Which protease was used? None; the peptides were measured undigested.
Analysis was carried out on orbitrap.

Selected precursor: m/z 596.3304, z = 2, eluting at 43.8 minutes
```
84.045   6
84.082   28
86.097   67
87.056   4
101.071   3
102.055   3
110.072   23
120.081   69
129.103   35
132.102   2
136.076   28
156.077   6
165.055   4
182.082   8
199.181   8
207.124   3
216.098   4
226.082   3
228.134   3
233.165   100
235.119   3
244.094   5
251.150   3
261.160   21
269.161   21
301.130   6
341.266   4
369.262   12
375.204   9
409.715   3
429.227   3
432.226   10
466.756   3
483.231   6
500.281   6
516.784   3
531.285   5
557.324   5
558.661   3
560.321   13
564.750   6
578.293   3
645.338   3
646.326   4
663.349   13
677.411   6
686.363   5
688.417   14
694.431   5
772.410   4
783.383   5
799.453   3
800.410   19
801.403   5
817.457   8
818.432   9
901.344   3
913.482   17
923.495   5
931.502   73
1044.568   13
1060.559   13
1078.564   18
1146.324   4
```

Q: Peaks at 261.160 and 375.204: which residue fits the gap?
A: The peaks are 114.044 apart, matching asparagine (N) with residue mass 114.043.

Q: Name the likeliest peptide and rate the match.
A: FINEKKYHL (confidence 0.99)

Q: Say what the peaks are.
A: 132.102: y1 | 269.161: y2 | 432.226: y3 | 560.321: y4 | 688.417: y5 | 817.457: y6 | 931.502: y7 | 261.160: b2 | 375.204: b3 | 923.495: b7 | 1060.559: b8 | 251.150: y2-H2O | 799.453: y6-H2O | 913.482: y7-H2O | 233.165: a2 | 216.098: internal-NE-CO | 226.082: internal-NE-H2O | 228.134: internal-IN | 244.094: internal-NE | 301.130: internal-YH | 429.227: internal-KYH | 500.281: internal-NEKK | 557.324: internal-KKYH | 84.045: immonium E-H2O | 84.082: immonium K-NH3 | 86.097: immonium L/I | 87.056: immonium N | 102.055: immonium E | 110.072: immonium H | 120.081: immonium F | 136.076: immonium Y

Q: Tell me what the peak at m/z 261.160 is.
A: For m/z 261.160, the assignment is b2: the first 2 residues (FI), charge 1+.

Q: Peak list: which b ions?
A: b2, b3, b7 and b8.